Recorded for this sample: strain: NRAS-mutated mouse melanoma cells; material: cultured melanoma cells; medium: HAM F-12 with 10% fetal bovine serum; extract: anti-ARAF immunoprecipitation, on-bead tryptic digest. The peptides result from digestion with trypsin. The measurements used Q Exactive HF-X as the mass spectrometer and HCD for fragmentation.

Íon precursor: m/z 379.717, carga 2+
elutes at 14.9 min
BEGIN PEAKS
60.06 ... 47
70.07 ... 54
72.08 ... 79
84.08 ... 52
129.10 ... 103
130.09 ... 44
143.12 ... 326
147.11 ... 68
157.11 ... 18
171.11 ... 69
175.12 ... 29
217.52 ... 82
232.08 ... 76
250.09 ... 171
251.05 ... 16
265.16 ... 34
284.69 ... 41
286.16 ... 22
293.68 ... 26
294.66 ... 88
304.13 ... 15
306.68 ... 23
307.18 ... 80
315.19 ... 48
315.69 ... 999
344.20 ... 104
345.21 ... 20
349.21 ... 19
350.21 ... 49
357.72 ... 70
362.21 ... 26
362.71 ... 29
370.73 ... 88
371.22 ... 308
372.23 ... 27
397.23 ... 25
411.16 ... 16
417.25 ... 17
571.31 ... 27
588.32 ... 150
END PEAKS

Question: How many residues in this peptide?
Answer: 7 residues in total.

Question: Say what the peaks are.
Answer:
72.08,imm. V
84.08,imm. K-NH3
143.12,a_2+
157.11,y_1-H2O+
171.11,b_2+
175.12,y_1+
294.66,y_5++
344.20,y_6++
417.25,y_3+
588.32,y_5+

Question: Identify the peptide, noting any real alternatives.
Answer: AVGNKNR, probability 90%